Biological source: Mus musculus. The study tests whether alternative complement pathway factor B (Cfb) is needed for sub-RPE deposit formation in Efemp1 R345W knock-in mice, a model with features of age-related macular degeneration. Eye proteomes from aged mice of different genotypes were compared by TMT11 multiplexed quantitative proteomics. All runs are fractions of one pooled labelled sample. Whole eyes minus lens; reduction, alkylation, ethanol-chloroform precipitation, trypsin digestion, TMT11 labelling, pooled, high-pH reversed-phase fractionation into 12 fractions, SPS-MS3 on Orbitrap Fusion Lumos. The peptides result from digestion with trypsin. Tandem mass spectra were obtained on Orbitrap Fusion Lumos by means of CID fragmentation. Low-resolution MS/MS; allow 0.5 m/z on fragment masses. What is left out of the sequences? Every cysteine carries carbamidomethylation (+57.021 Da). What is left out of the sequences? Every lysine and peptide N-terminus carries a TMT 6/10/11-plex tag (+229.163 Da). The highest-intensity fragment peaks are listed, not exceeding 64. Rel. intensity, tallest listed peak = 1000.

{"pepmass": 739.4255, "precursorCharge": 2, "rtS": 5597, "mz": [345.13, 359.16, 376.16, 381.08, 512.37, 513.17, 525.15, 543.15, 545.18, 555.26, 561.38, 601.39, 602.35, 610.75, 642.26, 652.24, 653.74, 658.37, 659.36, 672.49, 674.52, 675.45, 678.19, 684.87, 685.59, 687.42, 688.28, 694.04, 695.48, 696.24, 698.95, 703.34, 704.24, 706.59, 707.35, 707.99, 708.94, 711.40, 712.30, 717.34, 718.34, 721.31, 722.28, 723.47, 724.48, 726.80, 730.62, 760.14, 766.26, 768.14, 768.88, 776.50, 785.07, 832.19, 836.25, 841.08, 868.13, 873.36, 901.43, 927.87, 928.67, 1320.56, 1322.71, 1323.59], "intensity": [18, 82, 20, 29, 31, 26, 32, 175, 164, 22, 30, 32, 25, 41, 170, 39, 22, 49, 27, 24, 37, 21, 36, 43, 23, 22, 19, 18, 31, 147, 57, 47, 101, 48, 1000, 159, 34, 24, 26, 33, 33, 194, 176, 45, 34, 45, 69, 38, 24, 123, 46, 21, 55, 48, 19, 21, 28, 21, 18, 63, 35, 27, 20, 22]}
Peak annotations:
376.16: y1 +K
561.38: y3 +NA
674.52: y4 +L
345.13: b1 +D
359.16: y1-NH3
658.37: b4-H2O
659.36: b4-H2O 13C
675.45: y4 13C
Suggested sequence: DM(+15.99)LAQLNAK - medium, 75%
Neutral mass: 1476.836 Da